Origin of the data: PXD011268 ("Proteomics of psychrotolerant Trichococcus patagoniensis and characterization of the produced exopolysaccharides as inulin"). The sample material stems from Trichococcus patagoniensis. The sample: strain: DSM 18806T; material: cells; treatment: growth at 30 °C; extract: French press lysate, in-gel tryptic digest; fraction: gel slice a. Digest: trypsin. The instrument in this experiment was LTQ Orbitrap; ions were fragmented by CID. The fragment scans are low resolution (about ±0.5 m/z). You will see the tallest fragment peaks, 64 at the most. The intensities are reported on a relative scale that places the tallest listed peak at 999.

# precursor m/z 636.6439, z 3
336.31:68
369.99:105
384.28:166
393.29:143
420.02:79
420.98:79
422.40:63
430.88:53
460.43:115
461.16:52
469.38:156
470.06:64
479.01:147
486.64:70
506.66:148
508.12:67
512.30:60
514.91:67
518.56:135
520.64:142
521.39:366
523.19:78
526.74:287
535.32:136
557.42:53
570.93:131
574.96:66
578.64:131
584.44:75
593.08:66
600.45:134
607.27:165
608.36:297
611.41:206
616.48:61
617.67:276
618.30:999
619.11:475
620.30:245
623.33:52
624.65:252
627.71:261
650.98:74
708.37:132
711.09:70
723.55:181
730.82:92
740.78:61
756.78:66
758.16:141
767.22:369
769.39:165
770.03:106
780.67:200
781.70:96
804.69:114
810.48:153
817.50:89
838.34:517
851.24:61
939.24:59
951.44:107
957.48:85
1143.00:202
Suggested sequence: LHIGNAYSTIAC[Carbamidomethyl]DVM[Oxidation]AR
Est. probability: 0.99
Chemical formula: C80H130N24O26S2; Backbone bonds with an ion: 6 of 16; Organism: Trichococcus patagoniensis; Precursor neutral mass: 1906.910 Da
Interpreted peaks:
mz,ion
336.31,a3
384.28,y6++
393.29,y3 or a4
526.74,y9++ or b10-H2O++
535.32,b5
607.27,y5
767.22,y6
769.39,b7
838.34,y7
951.44,y8
957.48,b9